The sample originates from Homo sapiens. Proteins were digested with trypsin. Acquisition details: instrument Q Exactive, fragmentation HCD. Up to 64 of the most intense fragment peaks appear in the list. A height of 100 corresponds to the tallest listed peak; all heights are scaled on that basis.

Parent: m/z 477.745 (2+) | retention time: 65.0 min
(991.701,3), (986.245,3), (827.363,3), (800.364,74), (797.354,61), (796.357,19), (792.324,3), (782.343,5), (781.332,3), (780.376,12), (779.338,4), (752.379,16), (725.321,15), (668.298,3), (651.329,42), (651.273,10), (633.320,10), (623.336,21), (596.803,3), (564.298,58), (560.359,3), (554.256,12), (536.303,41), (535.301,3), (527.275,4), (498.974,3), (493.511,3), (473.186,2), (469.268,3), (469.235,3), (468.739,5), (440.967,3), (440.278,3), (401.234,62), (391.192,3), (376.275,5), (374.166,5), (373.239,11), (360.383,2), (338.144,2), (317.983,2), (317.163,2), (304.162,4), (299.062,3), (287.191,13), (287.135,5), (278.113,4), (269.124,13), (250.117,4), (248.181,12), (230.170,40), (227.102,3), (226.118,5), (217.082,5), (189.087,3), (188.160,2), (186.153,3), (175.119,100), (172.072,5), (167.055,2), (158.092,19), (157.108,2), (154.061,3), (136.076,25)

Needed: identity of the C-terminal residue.
R, arginine.

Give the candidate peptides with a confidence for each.
- IRMYSER - 0.85

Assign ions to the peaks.
136.076 is immonium Y, 157.108 is y1-H2O, 158.092 is y1-NH3, 175.119 is y1, 189.087 is int SE-CO, 217.082 is int SE, 269.124 is y4-NH3 2+, 287.135 is y2-NH3, 304.162 is y2, 317.163 is b5-H2O 2+, 373.239 is a3, 374.166 is y3-NH3, 391.192 is y3, 401.234 is b3, 468.739 is precursor-H2O 2+, 469.235 is precursor-NH3 2+, 536.303 is a4, 554.256 is y4, 564.298 is b4, 623.336 is a5, 633.320 is b5-H2O, 651.329 is b5, 752.379 is a6, 780.376 is b6

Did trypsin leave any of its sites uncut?
The chain stayed uncut after R2, which makes 1.

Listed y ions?
y1, y2, y3 and y4.